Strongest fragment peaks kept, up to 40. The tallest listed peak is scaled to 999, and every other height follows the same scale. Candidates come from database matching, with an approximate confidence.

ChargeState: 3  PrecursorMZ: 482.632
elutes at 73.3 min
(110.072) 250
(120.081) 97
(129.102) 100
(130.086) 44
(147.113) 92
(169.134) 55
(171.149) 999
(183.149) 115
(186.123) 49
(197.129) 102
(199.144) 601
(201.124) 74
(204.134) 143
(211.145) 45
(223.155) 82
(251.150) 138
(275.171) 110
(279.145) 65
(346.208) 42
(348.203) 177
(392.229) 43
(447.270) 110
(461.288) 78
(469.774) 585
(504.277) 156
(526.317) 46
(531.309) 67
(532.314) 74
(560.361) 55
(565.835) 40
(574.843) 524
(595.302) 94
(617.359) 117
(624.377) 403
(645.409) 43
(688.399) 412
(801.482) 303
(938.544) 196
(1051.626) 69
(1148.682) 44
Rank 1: VVVPIHIAIGTAAGK (confidence 0.99)
PTMs: none | Backbone bonds with an ion: 12 of 14 | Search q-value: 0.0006 | Protein: DUF3108 domain-containing protein (F7D13_14650, A0ABX6ELE9) | Peptide ends: one end was not made by the enzyme | Order not fixed by the main ion series: G10-T11
Fragment matches: 110.072: imm(H); 129.102: y1-H2O; 130.086: y1-NH3; 147.113: y1; 169.134: int(VP-CO); 171.149: a2; 183.149: int(PI-CO); 186.123: y2-H2O; 197.129: int(VP); 199.144: b2; 204.134: y2; 211.145: int(PI); 223.155: int(IH-CO); 251.150: int(IH); 275.171: y3; 346.208: y4; 348.203: int(PIH); 447.270: int(VPIH); 461.288: int(PIHI); 469.774: y10++; 504.277: y6; 526.317: y11++; 565.835: y12-H2O++; 574.843: y12++; 617.359: y7; 624.377: y13++; 645.409: b6; 688.399: y8; 801.482: y9; 938.544: y10; 1051.626: y11; 1148.682: y12

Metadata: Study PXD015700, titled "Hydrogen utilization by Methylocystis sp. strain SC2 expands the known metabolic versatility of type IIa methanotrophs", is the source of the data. Sampled organism(s): Methylocystis hydrogenophila. Conditions of this sample: strain: SC2; material: cells. Peptides were generated by digestion with trypsin. MS instrument: Q Exactive.